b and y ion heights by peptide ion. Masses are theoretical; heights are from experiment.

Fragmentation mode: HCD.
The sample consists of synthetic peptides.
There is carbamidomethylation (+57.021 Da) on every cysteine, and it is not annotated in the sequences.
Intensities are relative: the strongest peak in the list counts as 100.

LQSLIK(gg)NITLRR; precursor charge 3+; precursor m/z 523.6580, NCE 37
175.119	13	y1
242.150	9	b2
329.182	4	b3
386.743	2	y6^2
442.266	2	b4
507.812	10	y7^2
545.352	3	y4
564.354	14	y8^2
620.896	13	y9^2
658.436	2	y5
664.412	100	y10^2
728.441	22	y11^2
772.479	2	y6
1014.617	1	y7

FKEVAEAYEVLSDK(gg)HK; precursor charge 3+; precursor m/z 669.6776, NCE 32
147.113	19	y1
276.171	27	b2
284.172	18	y2
364.688	11	y5^2
405.213	25	b3
421.230	18	y6^2
469.735	3	b8^2
470.764	11	y7^2
504.282	11	b4
526.310	25	y3
534.256	11	b9^2
535.285	10	y8^2
575.319	4	b5
616.817	7	y9^2
641.337	30	y4
652.336	14	y10^2
704.361	14	b6
716.857	10	y11^2
728.369	100	y5
752.376	22	y12^2
775.398	29	b7
801.910	14	y13^2
841.453	91	y6
866.431	23	y14^2
930.479	10	y15^2
938.462	22	b8
940.521	50	y7
1067.504	36	b9
1069.564	33	y8
1166.573	13	b10
1232.627	24	y9
1303.664	16	y10

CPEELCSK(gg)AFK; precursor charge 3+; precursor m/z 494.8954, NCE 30
147.113	42	y1
183.113	1	y3^2
258.091	12	b2
294.181	40	y2
304.182	1	y4^2
347.698	5	y5^2
365.218	42	y3
387.133	26	b3
427.713	11	y6^2
484.255	4	y7^2
516.176	100	b4
607.356	28	y4
629.260	59	b5
661.824	18	y10^2
694.388	83	y5
789.291	12	b6
854.419	30	y6
967.503	4	y7
1096.546	2	y8

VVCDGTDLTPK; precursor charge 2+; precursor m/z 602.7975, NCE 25
147.113	2	y1
199.144	48	b2
244.166	21	y2
345.213	9	y3
359.175	13	b3
458.297	5	y4
474.202	4	b4
503.729	78	y9^2
553.263	20	y10^2
573.324	4	y5
674.372	4	y6
731.393	18	y7
747.298	1	b7
846.420	31	y8
860.382	2	b8
961.430	2	b9
1006.451	100	y9
1105.519	5	y10

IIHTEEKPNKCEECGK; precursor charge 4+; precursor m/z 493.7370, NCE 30
147.113	13	y1
204.134	7	y2
227.175	6	b2
362.187	6	b6^2
364.165	17	y3
364.234	12	b3
417.194	10	y10^3
493.914	41	b12^3
582.591	100	y14^3
594.325	7	b5
620.286	66	y15^3
622.250	7	y5
625.287	24	y10^2
689.808	13	y11^2
723.367	12	b6
754.329	11	y12^2
782.281	16	y6
804.853	62	y13^2
910.376	6	y7

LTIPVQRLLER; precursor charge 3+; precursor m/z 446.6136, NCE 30
175.119	6	y1
215.139	9	b2
407.748	2	y6^2
457.283	3	y7^2
505.809	100	y8^2
562.351	43	y9^2
612.875	35	y10^2

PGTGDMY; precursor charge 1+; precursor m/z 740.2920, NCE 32
155.081	26	b2
256.129	20	b3
313.122	15	y2
313.151	15	b4
428.178	100	b5
559.218	15	b6

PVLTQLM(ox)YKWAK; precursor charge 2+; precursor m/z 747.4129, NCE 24
147.113	13	y1
197.128	43	b2
218.150	16	y2
310.213	39	b3
404.229	27	y3
411.260	9	b4
532.324	4	y4
539.319	14	b5
592.810	3	y9^2
638.842	5	b10^2
649.352	100	y10^2
652.403	6	b6
674.360	14	b11^2
695.388	11	y5
698.886	19	y11^2
799.438	4	b7
842.423	17	y6
955.507	24	y7
962.502	5	b8
1083.566	20	y8
1090.597	16	b9
1184.613	45	y9
1276.676	13	b10
1297.697	34	y10
1347.713	13	b11
1396.766	3	y11

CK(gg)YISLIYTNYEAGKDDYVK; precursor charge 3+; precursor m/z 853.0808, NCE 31
147.113	65	y1
246.181	27	y2
403.176	49	b2
409.245	30	y3
440.223	10	b6^2
448.230	9	y8^2
496.765	10	b7^2
512.751	11	y9^2
524.271	27	y4
566.239	79	b3
578.297	11	b8^2
594.283	24	y10^2
628.821	7	b9^2
639.298	28	y5
651.304	22	y11^2
679.323	47	b4
701.828	41	y12^2
766.355	22	b5
767.393	23	y6
783.360	69	y13^2
824.415	70	y7
839.902	30	y14^2
879.439	100	b6
895.452	98	y8
896.444	48	y15^2
939.960	60	y16^2
992.523	90	b7
996.502	30	y17^2
1024.495	79	y9
1078.033	58	y18^2
1187.558	50	y10
1301.601	40	y11
1402.649	51	y12
1565.712	37	y13

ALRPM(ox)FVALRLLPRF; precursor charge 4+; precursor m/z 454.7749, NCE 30
166.086	3	y1
171.118	5	b3^2
185.128	5	b2
293.163	10	b5^2
341.230	15	b3
366.697	3	b6^2
419.240	6	y3
438.282	1	b4
457.800	6	y7^2
492.623	15	y12^3
493.319	81	y8^2
532.324	2	y4
542.853	43	y9^2
544.657	100	y13^3
582.352	94	y14^3
585.318	16	b5
616.387	31	y10^2
645.408	4	y5
689.905	3	y11^2
732.386	10	b6
738.431	6	y12^2

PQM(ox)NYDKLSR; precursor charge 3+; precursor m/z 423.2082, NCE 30
175.119	18	y1
226.119	39	b2
252.169	16	y4^2
262.151	53	y2
309.682	6	y5^2
373.154	9	b3
375.235	100	y3
391.214	12	y6^2
448.235	13	y7^2
487.197	27	b4
503.330	58	y4
503.737	4	b8^2
521.753	28	y8^2
585.782	19	y9^2
618.357	48	y5
765.287	12	b6
781.420	17	y6
895.463	18	y7

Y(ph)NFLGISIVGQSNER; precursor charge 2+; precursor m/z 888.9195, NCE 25
175.119	3	y1
358.080	24	b2
505.148	63	b3
505.237	12	y4
618.232	11	b4
633.295	4	y5
675.254	10	b5
690.317	56	y6
788.338	23	b6
789.385	36	y7
902.469	19	y8
989.501	100	y9
1087.522	4	b9
1102.585	16	y10
1159.607	70	y11
1272.691	23	y12

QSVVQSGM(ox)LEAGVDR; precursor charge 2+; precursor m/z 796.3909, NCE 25
175.119	8	y1
216.098	23	b2
290.146	21	y2
315.166	46	b3
389.214	4	y3
414.235	37	b4
446.236	23	y4
517.273	31	y5
542.293	12	b5
589.777	21	y11^2
629.325	6	b6
639.311	19	y12^2
646.315	21	y6
688.846	8	y13^2
732.362	2	y14^2
759.400	19	y7
833.382	4	b8
906.435	8	y8
946.466	4	b9
963.456	44	y9
1050.488	100	y10
1075.509	6	b10
1146.546	4	b11
1178.547	77	y11
1277.615	46	y12
1302.636	4	b13
1376.684	10	y13
1417.663	2	b14

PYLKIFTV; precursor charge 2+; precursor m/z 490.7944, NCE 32
118.086	39	y1
219.134	82	y2
261.123	100	b2
366.202	8	y3
374.207	45	b3
381.731	5	b6^2
432.255	9	b7^2
479.286	4	y4
502.302	23	b4
607.381	41	y5
615.386	26	b5
720.465	82	y6
762.455	26	b6
863.503	16	b7
883.529	55	y7